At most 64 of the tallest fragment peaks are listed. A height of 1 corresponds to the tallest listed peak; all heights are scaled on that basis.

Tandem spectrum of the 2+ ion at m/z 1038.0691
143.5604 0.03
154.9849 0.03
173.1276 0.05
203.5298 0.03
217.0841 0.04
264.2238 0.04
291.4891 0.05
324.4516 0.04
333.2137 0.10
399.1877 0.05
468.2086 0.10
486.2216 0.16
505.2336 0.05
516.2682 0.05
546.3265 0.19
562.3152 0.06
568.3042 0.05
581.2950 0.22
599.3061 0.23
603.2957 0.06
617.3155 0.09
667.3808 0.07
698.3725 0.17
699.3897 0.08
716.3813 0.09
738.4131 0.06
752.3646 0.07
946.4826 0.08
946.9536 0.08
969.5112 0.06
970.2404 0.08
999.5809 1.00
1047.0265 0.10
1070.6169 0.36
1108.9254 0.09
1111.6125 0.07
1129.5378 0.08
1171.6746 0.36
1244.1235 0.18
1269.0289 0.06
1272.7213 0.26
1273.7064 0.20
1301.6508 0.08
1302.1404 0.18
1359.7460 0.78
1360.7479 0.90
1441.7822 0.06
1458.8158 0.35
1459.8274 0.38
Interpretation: SLSDTLVSTTAPSGIVNVSVK (highly likely)
Chemical formula: C89H155N23O33
Calculated mass: 2074.1158 Da
Explained intensity: 69%
Bond coverage: 8 of 20
Source protein: Protein TASOR 2 (TASOR2, Q5VWN6)
Position in protein: 1586-1606
Organism: Homo sapiens
Precursor neutral mass: 2074.124 Da
Stretches of unproven order: S1-L6, P12-V16, N17-V18, S19-K21
What each peak is: 333.2137 y3 | 546.3265 y5 | 999.5809 y10 | 1070.6169 y11 | 1171.6746 y12 | 1272.7213 y13 | 1359.7460 y14 | 1458.8158 y15 | 617.3155 b6 | 716.3813 b7 | 1441.7822 y15-NH3 | 486.2216 b5-H2O | 599.3061 b6-H2O | 698.3725 b7-H2O | 173.1276 a2 | 217.0841 internal DT | 1360.7479 y14 13C | 1459.8274 y15 13C

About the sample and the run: Sample from Homo sapiens. Recorded for this sample: strain: U2OS; treatment: untreated; time: 0 h; extract: His10-SUMO-2 conjugate purification (denaturing). The protease here was trypsin. Precursor fragmentation: HCD.